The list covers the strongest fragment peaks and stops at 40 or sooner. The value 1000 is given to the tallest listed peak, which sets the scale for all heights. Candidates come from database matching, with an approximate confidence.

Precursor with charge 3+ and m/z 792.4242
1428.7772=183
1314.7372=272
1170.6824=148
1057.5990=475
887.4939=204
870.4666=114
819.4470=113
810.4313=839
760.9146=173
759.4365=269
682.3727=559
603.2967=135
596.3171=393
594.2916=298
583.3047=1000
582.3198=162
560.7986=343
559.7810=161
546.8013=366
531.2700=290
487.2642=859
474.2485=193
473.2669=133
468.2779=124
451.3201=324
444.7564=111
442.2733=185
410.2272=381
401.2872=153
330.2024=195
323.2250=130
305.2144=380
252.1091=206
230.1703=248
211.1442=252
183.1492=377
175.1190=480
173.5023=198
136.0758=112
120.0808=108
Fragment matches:
* 175.1190 = y(1) +R
* 401.2872 = y(3) +LL
* 759.4365 = y(7)
* 887.4939 = y(8) +Q
* 1057.5990 = y(10) +GL
* 1170.6824 = y(11) +L
* 1314.7372 = y(13) +GS
* 1428.7772 = y(14) +N
* 468.2779 = b(1) +(tmtpro)-Y
* 583.3047 = b(2) +D
* 682.3727 = b(3) +V
* 810.4313 = b(4) +Q
* 474.2485 = b(5)^2 +H
* 531.2700 = b(6)^2 +N
* 559.7810 = b(7)^2 +G
* 603.2967 = b(8)^2 +S
* 870.4666 = y(8)-NH3
* 594.2916 = b(8)-H2O^2
* 252.1091 = int HN
* 136.0758 = immonium Y
* 305.2144 = whole tag
Top candidate: (tmtpro)-YDVQHNGSLGLQGTAELLR - 0.99
PTMs: a TMTpro tag on the N-terminus
Formula: C97[13C]7H168N28[15N]2O33
Theoretical neutral mass: 2374.2566 Da
Error: -2.4 ppm
Explained intensity: 57%
Bond coverage: 13 of 18
Observed mass: 2374.251 Da
Order taken from the database: G10-L11, G13-E16

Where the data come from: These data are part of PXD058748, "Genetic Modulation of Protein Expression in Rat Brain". Species of origin: Rattus norvegicus. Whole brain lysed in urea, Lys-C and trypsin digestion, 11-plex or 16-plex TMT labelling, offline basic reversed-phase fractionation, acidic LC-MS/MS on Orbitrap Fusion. Sample details: material: whole brain. Cleavage enzyme: trypsin. Instrument used: Orbitrap Fusion. Fragmentation used: HCD.